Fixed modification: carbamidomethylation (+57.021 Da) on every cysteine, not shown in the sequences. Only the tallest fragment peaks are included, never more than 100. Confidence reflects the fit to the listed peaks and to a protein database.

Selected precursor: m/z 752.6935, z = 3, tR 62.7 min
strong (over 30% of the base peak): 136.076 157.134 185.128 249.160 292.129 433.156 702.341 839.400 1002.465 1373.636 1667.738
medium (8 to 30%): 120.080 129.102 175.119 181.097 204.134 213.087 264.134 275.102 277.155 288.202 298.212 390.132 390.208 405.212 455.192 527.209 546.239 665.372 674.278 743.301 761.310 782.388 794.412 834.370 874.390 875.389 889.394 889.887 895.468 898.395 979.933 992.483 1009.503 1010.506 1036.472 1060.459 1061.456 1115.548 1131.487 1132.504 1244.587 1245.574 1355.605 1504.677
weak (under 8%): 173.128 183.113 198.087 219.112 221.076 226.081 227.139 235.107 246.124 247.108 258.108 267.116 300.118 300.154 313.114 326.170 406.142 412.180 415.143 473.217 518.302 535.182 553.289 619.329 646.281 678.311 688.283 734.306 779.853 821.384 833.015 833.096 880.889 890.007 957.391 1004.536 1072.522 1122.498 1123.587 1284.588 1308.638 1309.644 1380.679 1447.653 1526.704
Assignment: AIIYQYMEEIYHRIPDSD
Confidence: 99%
PTMs: none; Formula: C102H150N24O32S; Mass error: +0.8 ppm; Backbone bonds with an ion: 14 of 17; Residues whose order the peaks leave open: A1-I2, P15-D16, S17-D18
Matched peaks:
221.08: y2
433.16: y4
546.24: y5
702.34: y6
839.40: y7
1002.47: y8
1115.55: y9
1244.59: y10
1373.64: y11
1504.68: y12
1667.74: y13
834.37: y13++
898.40: y14++
979.93: y15++
1036.47: y16++
185.13: b2
298.21: b3
415.14: y4-H2O
821.38: y7-H2O
678.31: y11-H2O++
889.39: y14-H2O++
889.89: y14-NH3++
1009.50: b16-H2O++
157.13: a2
213.09: internal PD
249.16: internal IY-CO
264.13: internal YQ-CO
277.16: internal IY
292.13: internal YQ
300.12: internal PDS
326.17: internal IPD
390.13: internal MEE
405.21: internal IYQ
455.19: internal YQY
136.08: Imm-Y

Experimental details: The material is from Homo sapiens. Experimental condition: clinical group: histologically normal; time: fetal; material: testis; extract: basic reversed-phase peptide fractionation; method: basic reversed-phase fractionation, LTQ Orbitrap Elite; fraction: 22. How were the ions fragmented? By HCD.